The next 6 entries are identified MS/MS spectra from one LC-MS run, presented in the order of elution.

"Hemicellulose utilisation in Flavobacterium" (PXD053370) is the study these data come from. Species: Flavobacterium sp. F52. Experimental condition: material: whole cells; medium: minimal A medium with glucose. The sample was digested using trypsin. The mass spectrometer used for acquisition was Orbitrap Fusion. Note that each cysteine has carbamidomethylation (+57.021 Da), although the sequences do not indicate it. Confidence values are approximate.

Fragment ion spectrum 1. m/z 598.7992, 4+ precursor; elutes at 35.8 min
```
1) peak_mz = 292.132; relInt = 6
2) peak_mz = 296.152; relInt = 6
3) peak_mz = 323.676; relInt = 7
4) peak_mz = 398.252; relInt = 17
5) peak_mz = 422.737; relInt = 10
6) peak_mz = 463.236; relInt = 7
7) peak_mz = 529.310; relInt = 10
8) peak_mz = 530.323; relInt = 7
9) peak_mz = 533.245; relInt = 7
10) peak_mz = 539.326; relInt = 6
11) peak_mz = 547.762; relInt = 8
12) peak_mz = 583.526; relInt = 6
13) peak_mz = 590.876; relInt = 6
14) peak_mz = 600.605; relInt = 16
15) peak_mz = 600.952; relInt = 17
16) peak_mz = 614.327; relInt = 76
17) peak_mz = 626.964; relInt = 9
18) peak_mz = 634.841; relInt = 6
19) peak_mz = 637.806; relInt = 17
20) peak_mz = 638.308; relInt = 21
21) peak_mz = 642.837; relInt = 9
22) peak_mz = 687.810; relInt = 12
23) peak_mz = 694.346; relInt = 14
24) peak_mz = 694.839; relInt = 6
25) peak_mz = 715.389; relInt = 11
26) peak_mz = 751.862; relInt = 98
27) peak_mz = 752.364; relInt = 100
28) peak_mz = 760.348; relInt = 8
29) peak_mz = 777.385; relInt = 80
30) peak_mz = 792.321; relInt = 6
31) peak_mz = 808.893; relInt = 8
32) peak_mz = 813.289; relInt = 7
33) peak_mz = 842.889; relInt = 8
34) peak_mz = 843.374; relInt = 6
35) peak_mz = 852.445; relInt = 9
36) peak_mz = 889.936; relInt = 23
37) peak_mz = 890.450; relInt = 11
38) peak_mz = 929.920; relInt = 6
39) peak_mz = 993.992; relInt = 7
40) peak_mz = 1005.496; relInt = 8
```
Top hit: RLQTDYIDLYQMHWPERK
Chance of being right: 99%
Calculated monoisotopic mass: 2391.1794 Da; Mass error: -4.9 ppm; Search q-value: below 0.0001; Order not shown by the fragments: R1-Q3, T4-D5, Y10-M12, P15-K18
Peak assignments:
```
1) peak_mz = 292.132; relInt = 6; ann = ?
2) peak_mz = 296.152; relInt = 6; ann = ?
3) peak_mz = 323.676; relInt = 7; ann = ?
4) peak_mz = 398.252; relInt = 17; ann = b3+
5) peak_mz = 422.737; relInt = 10; ann = ?
6) peak_mz = 463.236; relInt = 7; ann = y10+++
7) peak_mz = 529.310; relInt = 10; ann = y4+
8) peak_mz = 530.323; relInt = 7; ann = ?
9) peak_mz = 533.245; relInt = 7; ann = ?
10) peak_mz = 539.326; relInt = 6; ann = ?
11) peak_mz = 547.762; relInt = 8; ann = y8-NH3++
12) peak_mz = 583.526; relInt = 6; ann = ?
13) peak_mz = 590.876; relInt = 6; ann = ?
14) peak_mz = 600.605; relInt = 16; ann = ?
15) peak_mz = 600.952; relInt = 17; ann = ?
16) peak_mz = 614.327; relInt = 76; ann = b5+
17) peak_mz = 626.964; relInt = 9; ann = ?
18) peak_mz = 634.841; relInt = 6; ann = ?
19) peak_mz = 637.806; relInt = 17; ann = y9++
20) peak_mz = 638.308; relInt = 21; ann = y9++ iso1
21) peak_mz = 642.837; relInt = 9; ann = ?
22) peak_mz = 687.810; relInt = 12; ann = ?
23) peak_mz = 694.346; relInt = 14; ann = y10++
24) peak_mz = 694.839; relInt = 6; ann = ?
25) peak_mz = 715.389; relInt = 11; ann = y5+
26) peak_mz = 751.862; relInt = 98; ann = y11++
27) peak_mz = 752.364; relInt = 100; ann = y11++ iso1
28) peak_mz = 760.348; relInt = 8; ann = ?
29) peak_mz = 777.385; relInt = 80; ann = b6+
30) peak_mz = 792.321; relInt = 6; ann = ?
31) peak_mz = 808.893; relInt = 8; ann = ?
32) peak_mz = 813.289; relInt = 7; ann = ?
33) peak_mz = 842.889; relInt = 8; ann = ?
34) peak_mz = 843.374; relInt = 6; ann = ?
35) peak_mz = 852.445; relInt = 9; ann = y6+
36) peak_mz = 889.936; relInt = 23; ann = y13++
37) peak_mz = 890.450; relInt = 11; ann = ?
38) peak_mz = 929.920; relInt = 6; ann = ?
39) peak_mz = 993.992; relInt = 7; ann = ?
40) peak_mz = 1005.496; relInt = 8; ann = b8+
```

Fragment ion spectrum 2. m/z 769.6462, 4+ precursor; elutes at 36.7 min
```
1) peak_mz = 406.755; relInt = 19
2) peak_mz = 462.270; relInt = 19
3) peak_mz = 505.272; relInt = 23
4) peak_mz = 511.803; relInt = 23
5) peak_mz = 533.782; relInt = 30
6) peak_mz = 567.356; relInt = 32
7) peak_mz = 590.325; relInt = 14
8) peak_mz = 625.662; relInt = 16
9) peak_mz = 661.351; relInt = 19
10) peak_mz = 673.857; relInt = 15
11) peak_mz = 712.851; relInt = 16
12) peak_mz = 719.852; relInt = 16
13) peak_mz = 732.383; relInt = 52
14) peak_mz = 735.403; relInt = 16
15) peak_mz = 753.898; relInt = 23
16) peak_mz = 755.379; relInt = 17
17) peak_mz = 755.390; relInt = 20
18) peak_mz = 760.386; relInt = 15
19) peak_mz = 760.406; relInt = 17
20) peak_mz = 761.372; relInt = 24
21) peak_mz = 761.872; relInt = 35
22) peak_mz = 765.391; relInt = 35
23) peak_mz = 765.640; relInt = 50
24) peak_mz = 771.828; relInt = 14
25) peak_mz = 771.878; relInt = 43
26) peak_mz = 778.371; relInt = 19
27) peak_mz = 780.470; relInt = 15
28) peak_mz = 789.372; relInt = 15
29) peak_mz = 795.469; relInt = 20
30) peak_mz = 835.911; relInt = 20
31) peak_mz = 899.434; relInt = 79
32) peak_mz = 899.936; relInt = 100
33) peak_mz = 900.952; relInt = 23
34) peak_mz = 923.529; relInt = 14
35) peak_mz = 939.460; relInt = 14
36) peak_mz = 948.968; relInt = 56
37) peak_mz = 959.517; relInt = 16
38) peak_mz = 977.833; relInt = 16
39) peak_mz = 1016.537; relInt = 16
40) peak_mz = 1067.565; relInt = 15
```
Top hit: KTENIEILM(ox)NHDTLEVLGDNNVVHAIK
Chance of being right: 90%
Calculated monoisotopic mass: 3074.5706 Da; Mass error: -4.9 ppm; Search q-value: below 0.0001; Order not shown by the fragments: K1-T13, L14-E15, D19-N20, N21-V22, V23-A25, I26-K27
Peak assignments:
```
1) peak_mz = 406.755; relInt = 19; ann = ?
2) peak_mz = 462.270; relInt = 19; ann = ?
3) peak_mz = 505.272; relInt = 23; ann = y9++
4) peak_mz = 511.803; relInt = 23; ann = ?
5) peak_mz = 533.782; relInt = 30; ann = y10++
6) peak_mz = 567.356; relInt = 32; ann = y5+
7) peak_mz = 590.325; relInt = 14; ann = y11++
8) peak_mz = 625.662; relInt = 16; ann = ?
9) peak_mz = 661.351; relInt = 19; ann = ?
10) peak_mz = 673.857; relInt = 15; ann = ?
11) peak_mz = 712.851; relInt = 16; ann = ?
12) peak_mz = 719.852; relInt = 16; ann = ?
13) peak_mz = 732.383; relInt = 52; ann = ?
14) peak_mz = 735.403; relInt = 16; ann = ?
15) peak_mz = 753.898; relInt = 23; ann = ?
16) peak_mz = 755.379; relInt = 17; ann = ?
17) peak_mz = 755.390; relInt = 20; ann = ?
18) peak_mz = 760.386; relInt = 15; ann = ?
19) peak_mz = 760.406; relInt = 17; ann = ?
20) peak_mz = 761.372; relInt = 24; ann = ?
21) peak_mz = 761.872; relInt = 35; ann = ?
22) peak_mz = 765.391; relInt = 35; ann = precursor-NH3++++
23) peak_mz = 765.640; relInt = 50; ann = precursor-NH3++++ iso1
24) peak_mz = 771.828; relInt = 14; ann = ?
25) peak_mz = 771.878; relInt = 43; ann = ?
26) peak_mz = 778.371; relInt = 19; ann = b13++
27) peak_mz = 780.470; relInt = 15; ann = y7+
28) peak_mz = 789.372; relInt = 15; ann = ?
29) peak_mz = 795.469; relInt = 20; ann = ?
30) peak_mz = 835.911; relInt = 20; ann = ?
31) peak_mz = 899.434; relInt = 79; ann = b15++
32) peak_mz = 899.936; relInt = 100; ann = b15++ iso1
33) peak_mz = 900.952; relInt = 23; ann = ?
34) peak_mz = 923.529; relInt = 14; ann = ?
35) peak_mz = 939.460; relInt = 14; ann = b25+++
36) peak_mz = 948.968; relInt = 56; ann = b16++
37) peak_mz = 959.517; relInt = 16; ann = ?
38) peak_mz = 977.833; relInt = 16; ann = ?
39) peak_mz = 1016.537; relInt = 16; ann = ?
40) peak_mz = 1067.565; relInt = 15; ann = ?
```

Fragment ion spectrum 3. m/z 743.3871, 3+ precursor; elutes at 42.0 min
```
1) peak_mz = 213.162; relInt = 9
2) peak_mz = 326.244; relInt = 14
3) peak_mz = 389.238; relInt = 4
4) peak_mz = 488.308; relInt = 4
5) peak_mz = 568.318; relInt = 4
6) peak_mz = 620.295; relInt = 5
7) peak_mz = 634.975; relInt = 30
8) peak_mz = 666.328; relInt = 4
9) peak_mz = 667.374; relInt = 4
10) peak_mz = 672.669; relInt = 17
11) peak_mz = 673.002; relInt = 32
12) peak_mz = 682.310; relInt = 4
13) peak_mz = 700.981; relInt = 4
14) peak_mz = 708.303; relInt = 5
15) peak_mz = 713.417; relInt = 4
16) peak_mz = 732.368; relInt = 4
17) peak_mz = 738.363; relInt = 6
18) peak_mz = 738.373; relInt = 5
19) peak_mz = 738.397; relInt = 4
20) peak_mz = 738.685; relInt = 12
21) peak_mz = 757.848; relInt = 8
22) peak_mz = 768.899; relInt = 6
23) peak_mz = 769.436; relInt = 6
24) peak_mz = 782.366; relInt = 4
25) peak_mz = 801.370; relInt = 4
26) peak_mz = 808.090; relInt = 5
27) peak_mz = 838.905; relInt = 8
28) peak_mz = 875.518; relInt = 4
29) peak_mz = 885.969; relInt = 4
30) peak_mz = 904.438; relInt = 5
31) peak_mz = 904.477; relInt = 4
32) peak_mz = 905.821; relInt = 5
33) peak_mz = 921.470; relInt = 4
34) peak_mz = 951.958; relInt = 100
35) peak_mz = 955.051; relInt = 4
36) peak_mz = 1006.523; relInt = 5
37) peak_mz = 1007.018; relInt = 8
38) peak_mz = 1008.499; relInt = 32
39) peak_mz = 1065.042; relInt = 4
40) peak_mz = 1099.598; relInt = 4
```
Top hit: VIIPELSTHFDEDMIVLEK
Chance of being right: 90%
Calculated monoisotopic mass: 2227.1446 Da; Mass error: -2.3 ppm; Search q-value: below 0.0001; Order not shown by the fragments: P4-E5, S7-I15, L17-K19
Peak assignments:
```
1) peak_mz = 213.162; relInt = 9; ann = b2+
2) peak_mz = 326.244; relInt = 14; ann = b3+
3) peak_mz = 389.238; relInt = 4; ann = y3+
4) peak_mz = 488.308; relInt = 4; ann = y4+
5) peak_mz = 568.318; relInt = 4; ann = ?
6) peak_mz = 620.295; relInt = 5; ann = ?
7) peak_mz = 634.975; relInt = 30; ann = y16+++
8) peak_mz = 666.328; relInt = 4; ann = ?
9) peak_mz = 667.374; relInt = 4; ann = ?
10) peak_mz = 672.669; relInt = 17; ann = y17+++
11) peak_mz = 673.002; relInt = 32; ann = y17+++ iso1
12) peak_mz = 682.310; relInt = 4; ann = ?
13) peak_mz = 700.981; relInt = 4; ann = ?
14) peak_mz = 708.303; relInt = 5; ann = ?
15) peak_mz = 713.417; relInt = 4; ann = ?
16) peak_mz = 732.368; relInt = 4; ann = ?
17) peak_mz = 738.363; relInt = 6; ann = ?
18) peak_mz = 738.373; relInt = 5; ann = ?
19) peak_mz = 738.397; relInt = 4; ann = ?
20) peak_mz = 738.685; relInt = 12; ann = ?
21) peak_mz = 757.848; relInt = 8; ann = ?
22) peak_mz = 768.899; relInt = 6; ann = ?
23) peak_mz = 769.436; relInt = 6; ann = ?
24) peak_mz = 782.366; relInt = 4; ann = y13++
25) peak_mz = 801.370; relInt = 4; ann = ?
26) peak_mz = 808.090; relInt = 5; ann = ?
27) peak_mz = 838.905; relInt = 8; ann = y14++
28) peak_mz = 875.518; relInt = 4; ann = ?
29) peak_mz = 885.969; relInt = 4; ann = ?
30) peak_mz = 904.438; relInt = 5; ann = ?
31) peak_mz = 904.477; relInt = 4; ann = ?
32) peak_mz = 905.821; relInt = 5; ann = ?
33) peak_mz = 921.470; relInt = 4; ann = ?
34) peak_mz = 951.958; relInt = 100; ann = y16++
35) peak_mz = 955.051; relInt = 4; ann = ?
36) peak_mz = 1006.523; relInt = 5; ann = ?
37) peak_mz = 1007.018; relInt = 8; ann = ?
38) peak_mz = 1008.499; relInt = 32; ann = y17++
39) peak_mz = 1065.042; relInt = 4; ann = y18++
40) peak_mz = 1099.598; relInt = 4; ann = ?
```

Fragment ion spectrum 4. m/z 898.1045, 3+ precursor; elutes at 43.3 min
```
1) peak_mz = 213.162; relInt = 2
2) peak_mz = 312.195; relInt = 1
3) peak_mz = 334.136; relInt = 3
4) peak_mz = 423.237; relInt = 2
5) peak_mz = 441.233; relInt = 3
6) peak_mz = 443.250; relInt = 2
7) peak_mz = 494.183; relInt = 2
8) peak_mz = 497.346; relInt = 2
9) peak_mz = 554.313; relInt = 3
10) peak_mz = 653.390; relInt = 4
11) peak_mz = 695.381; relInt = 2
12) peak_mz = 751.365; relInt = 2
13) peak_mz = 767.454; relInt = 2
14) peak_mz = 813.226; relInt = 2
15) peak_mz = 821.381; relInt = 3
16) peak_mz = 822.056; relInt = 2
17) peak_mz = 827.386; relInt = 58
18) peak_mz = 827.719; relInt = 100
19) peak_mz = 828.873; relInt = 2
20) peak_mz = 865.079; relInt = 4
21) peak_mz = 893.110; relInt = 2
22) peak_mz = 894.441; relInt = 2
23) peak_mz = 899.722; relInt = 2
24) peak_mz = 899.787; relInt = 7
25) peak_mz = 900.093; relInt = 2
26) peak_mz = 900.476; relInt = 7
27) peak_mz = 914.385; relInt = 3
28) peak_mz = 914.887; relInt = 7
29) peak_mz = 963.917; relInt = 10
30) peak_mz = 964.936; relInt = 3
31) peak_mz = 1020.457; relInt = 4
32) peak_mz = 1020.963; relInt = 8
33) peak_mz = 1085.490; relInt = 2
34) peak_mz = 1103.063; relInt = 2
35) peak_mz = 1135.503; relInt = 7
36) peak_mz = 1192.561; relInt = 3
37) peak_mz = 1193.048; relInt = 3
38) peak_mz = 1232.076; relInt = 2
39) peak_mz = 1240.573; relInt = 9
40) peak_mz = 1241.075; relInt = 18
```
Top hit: VLPITEIVSDNDFFDYEAKYEGK
Chance of being right: 90%
Calculated monoisotopic mass: 2691.2956 Da; Mass error: -1.5 ppm; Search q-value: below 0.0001; Order not shown by the fragments: P3-I4, T5-E6, S9-E17, A18-K23
Peak assignments:
```
1) peak_mz = 213.162; relInt = 2; ann = b2+
2) peak_mz = 312.195; relInt = 1; ann = ?
3) peak_mz = 334.136; relInt = 3; ann = ?
4) peak_mz = 423.237; relInt = 2; ann = ?
5) peak_mz = 441.233; relInt = 3; ann = ?
6) peak_mz = 443.250; relInt = 2; ann = ?
7) peak_mz = 494.183; relInt = 2; ann = ?
8) peak_mz = 497.346; relInt = 2; ann = ?
9) peak_mz = 554.313; relInt = 3; ann = ?
10) peak_mz = 653.390; relInt = 4; ann = b6+
11) peak_mz = 695.381; relInt = 2; ann = y6+
12) peak_mz = 751.365; relInt = 2; ann = ?
13) peak_mz = 767.454; relInt = 2; ann = ?
14) peak_mz = 813.226; relInt = 2; ann = ?
15) peak_mz = 821.381; relInt = 3; ann = ?
16) peak_mz = 822.056; relInt = 2; ann = ?
17) peak_mz = 827.386; relInt = 58; ann = y21+++
18) peak_mz = 827.719; relInt = 100; ann = y21+++ iso1
19) peak_mz = 828.873; relInt = 2; ann = ?
20) peak_mz = 865.079; relInt = 4; ann = y22+++
21) peak_mz = 893.110; relInt = 2; ann = ?
22) peak_mz = 894.441; relInt = 2; ann = ?
23) peak_mz = 899.722; relInt = 2; ann = ?
24) peak_mz = 899.787; relInt = 7; ann = ?
25) peak_mz = 900.093; relInt = 2; ann = ?
26) peak_mz = 900.476; relInt = 7; ann = ?
27) peak_mz = 914.385; relInt = 3; ann = y15++
28) peak_mz = 914.887; relInt = 7; ann = y15++ iso1
29) peak_mz = 963.917; relInt = 10; ann = y16++
30) peak_mz = 964.936; relInt = 3; ann = ?
31) peak_mz = 1020.457; relInt = 4; ann = y17++
32) peak_mz = 1020.963; relInt = 8; ann = y17++ iso1
33) peak_mz = 1085.490; relInt = 2; ann = y9-NH3+
34) peak_mz = 1103.063; relInt = 2; ann = ?
35) peak_mz = 1135.503; relInt = 7; ann = y19++
36) peak_mz = 1192.561; relInt = 3; ann = ?
37) peak_mz = 1193.048; relInt = 3; ann = ?
38) peak_mz = 1232.076; relInt = 2; ann = y21-NH3++
39) peak_mz = 1240.573; relInt = 9; ann = y21++
40) peak_mz = 1241.075; relInt = 18; ann = y21++ iso1
```

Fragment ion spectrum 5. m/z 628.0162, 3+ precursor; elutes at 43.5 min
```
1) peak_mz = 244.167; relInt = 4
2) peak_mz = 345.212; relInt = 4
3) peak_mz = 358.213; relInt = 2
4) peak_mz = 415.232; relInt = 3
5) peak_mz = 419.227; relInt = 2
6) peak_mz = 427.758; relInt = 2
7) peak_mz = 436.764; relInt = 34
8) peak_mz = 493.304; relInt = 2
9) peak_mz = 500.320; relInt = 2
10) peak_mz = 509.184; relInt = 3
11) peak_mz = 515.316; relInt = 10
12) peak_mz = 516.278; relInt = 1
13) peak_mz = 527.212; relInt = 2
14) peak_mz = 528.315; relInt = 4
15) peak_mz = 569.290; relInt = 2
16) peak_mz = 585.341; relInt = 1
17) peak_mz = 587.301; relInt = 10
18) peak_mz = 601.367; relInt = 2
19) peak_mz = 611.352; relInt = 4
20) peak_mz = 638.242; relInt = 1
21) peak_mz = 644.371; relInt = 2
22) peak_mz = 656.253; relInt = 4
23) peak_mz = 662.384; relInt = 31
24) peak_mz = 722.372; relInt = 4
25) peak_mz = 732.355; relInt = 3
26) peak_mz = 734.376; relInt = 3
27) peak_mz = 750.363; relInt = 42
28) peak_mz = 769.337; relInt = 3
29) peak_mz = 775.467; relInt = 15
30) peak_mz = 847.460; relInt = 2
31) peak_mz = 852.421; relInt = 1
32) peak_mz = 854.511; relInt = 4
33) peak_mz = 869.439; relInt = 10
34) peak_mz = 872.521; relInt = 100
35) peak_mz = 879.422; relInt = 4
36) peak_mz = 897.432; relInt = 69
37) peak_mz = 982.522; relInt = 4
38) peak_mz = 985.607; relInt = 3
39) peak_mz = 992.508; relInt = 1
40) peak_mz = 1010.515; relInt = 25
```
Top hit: KIETDYFIPLFGLTPK
Chance of being right: 99%
Calculated monoisotopic mass: 1881.0288 Da; Mass error: -1.1 ppm; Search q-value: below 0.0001; Order not shown by the fragments: K1-D5, G12-L13, P15-K16
Peak assignments:
```
1) peak_mz = 244.167; relInt = 4; ann = y2+
2) peak_mz = 345.212; relInt = 4; ann = y3+
3) peak_mz = 358.213; relInt = 2; ann = FIP internal
4) peak_mz = 415.232; relInt = 3; ann = PLFG internal
5) peak_mz = 419.227; relInt = 2; ann = FGLT internal
6) peak_mz = 427.758; relInt = 2; ann = y8-H2O++
7) peak_mz = 436.764; relInt = 34; ann = y8++
8) peak_mz = 493.304; relInt = 2; ann = y9++
9) peak_mz = 500.320; relInt = 2; ann = ?
10) peak_mz = 509.184; relInt = 3; ann = ETDY internal
11) peak_mz = 515.316; relInt = 10; ann = y5+
12) peak_mz = 516.278; relInt = 1; ann = ?
13) peak_mz = 527.212; relInt = 2; ann = TDYF internal
14) peak_mz = 528.315; relInt = 4; ann = PLFGL internal
15) peak_mz = 569.290; relInt = 2; ann = b5-H2O+
16) peak_mz = 585.341; relInt = 1; ann = ?
17) peak_mz = 587.301; relInt = 10; ann = b5+
18) peak_mz = 601.367; relInt = 2; ann = ?
19) peak_mz = 611.352; relInt = 4; ann = ?
20) peak_mz = 638.242; relInt = 1; ann = ?
21) peak_mz = 644.371; relInt = 2; ann = y6-H2O+
22) peak_mz = 656.253; relInt = 4; ann = ?
23) peak_mz = 662.384; relInt = 31; ann = y6+
24) peak_mz = 722.372; relInt = 4; ann = a6+
25) peak_mz = 732.355; relInt = 3; ann = b6-H2O+
26) peak_mz = 734.376; relInt = 3; ann = ?
27) peak_mz = 750.363; relInt = 42; ann = b6+
28) peak_mz = 769.337; relInt = 3; ann = ?
29) peak_mz = 775.467; relInt = 15; ann = y7+
30) peak_mz = 847.460; relInt = 2; ann = ?
31) peak_mz = 852.421; relInt = 1; ann = ?
32) peak_mz = 854.511; relInt = 4; ann = y8-H2O+
33) peak_mz = 869.439; relInt = 10; ann = a7+
34) peak_mz = 872.521; relInt = 100; ann = y8+
35) peak_mz = 879.422; relInt = 4; ann = b7-H2O+
36) peak_mz = 897.432; relInt = 69; ann = b7+
37) peak_mz = 982.522; relInt = 4; ann = a8+
38) peak_mz = 985.607; relInt = 3; ann = y9+
39) peak_mz = 992.508; relInt = 1; ann = b8-H2O+
40) peak_mz = 1010.515; relInt = 25; ann = b8+
```

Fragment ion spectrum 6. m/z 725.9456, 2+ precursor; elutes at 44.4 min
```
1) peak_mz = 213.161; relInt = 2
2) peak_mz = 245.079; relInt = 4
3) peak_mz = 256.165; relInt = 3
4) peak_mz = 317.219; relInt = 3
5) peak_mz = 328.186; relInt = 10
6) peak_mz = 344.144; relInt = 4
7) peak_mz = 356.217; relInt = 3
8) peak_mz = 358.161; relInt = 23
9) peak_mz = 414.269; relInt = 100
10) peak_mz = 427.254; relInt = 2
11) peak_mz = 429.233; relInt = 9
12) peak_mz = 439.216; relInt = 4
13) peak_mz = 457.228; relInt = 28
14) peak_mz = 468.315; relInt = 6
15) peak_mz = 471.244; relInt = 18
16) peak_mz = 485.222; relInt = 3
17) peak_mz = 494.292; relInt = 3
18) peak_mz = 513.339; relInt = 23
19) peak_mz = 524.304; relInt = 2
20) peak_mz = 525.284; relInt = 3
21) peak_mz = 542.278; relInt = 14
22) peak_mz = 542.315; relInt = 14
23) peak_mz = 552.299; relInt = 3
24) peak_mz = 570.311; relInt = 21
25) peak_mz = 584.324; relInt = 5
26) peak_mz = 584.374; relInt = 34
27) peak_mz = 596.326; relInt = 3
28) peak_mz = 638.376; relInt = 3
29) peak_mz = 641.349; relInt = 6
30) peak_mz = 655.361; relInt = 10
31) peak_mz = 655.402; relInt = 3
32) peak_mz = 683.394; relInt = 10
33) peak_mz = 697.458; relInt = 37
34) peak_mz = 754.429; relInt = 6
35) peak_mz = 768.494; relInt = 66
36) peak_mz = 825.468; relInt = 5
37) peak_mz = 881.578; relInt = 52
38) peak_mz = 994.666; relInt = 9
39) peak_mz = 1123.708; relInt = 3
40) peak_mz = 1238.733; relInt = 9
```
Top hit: LVDELLAIAVPGLK
Chance of being right: 99%
Calculated monoisotopic mass: 1449.8807 Da; Mass error: -2.8 ppm; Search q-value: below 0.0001; Order not shown by the fragments: L1-V2, G12-K14
Peak assignments:
```
1) peak_mz = 213.161; relInt = 2; ann = b2+
2) peak_mz = 245.079; relInt = 4; ann = ?
3) peak_mz = 256.165; relInt = 3; ann = AIA internal
4) peak_mz = 317.219; relInt = 3; ann = y3+
5) peak_mz = 328.186; relInt = 10; ann = b3+
6) peak_mz = 344.144; relInt = 4; ann = VDE internal
7) peak_mz = 356.217; relInt = 3; ann = ELL internal
8) peak_mz = 358.161; relInt = 23; ann = DEL internal
9) peak_mz = 414.269; relInt = 100; ann = y4+
10) peak_mz = 427.254; relInt = 2; ann = ELLA internal
11) peak_mz = 429.233; relInt = 9; ann = a4+
12) peak_mz = 439.216; relInt = 4; ann = b4-H2O+
13) peak_mz = 457.228; relInt = 28; ann = b4+
14) peak_mz = 468.315; relInt = 6; ann = ?
15) peak_mz = 471.244; relInt = 18; ann = DELL internal
16) peak_mz = 485.222; relInt = 3; ann = ?
17) peak_mz = 494.292; relInt = 3; ann = ?
18) peak_mz = 513.339; relInt = 23; ann = y5+
19) peak_mz = 524.304; relInt = 2; ann = ?
20) peak_mz = 525.284; relInt = 3; ann = ?
21) peak_mz = 542.278; relInt = 14; ann = ?
22) peak_mz = 542.315; relInt = 14; ann = a5+
23) peak_mz = 552.299; relInt = 3; ann = b5-H2O+
24) peak_mz = 570.311; relInt = 21; ann = b5+
25) peak_mz = 584.324; relInt = 5; ann = ?
26) peak_mz = 584.374; relInt = 34; ann = y6+
27) peak_mz = 596.326; relInt = 3; ann = ?
28) peak_mz = 638.376; relInt = 3; ann = ?
29) peak_mz = 641.349; relInt = 6; ann = ?
30) peak_mz = 655.361; relInt = 10; ann = ?
31) peak_mz = 655.402; relInt = 3; ann = a6+
32) peak_mz = 683.394; relInt = 10; ann = b6+
33) peak_mz = 697.458; relInt = 37; ann = y7+
34) peak_mz = 754.429; relInt = 6; ann = b7+
35) peak_mz = 768.494; relInt = 66; ann = y8+
36) peak_mz = 825.468; relInt = 5; ann = ?
37) peak_mz = 881.578; relInt = 52; ann = y9+
38) peak_mz = 994.666; relInt = 9; ann = y10+
39) peak_mz = 1123.708; relInt = 3; ann = y11+
40) peak_mz = 1238.733; relInt = 9; ann = y12+
```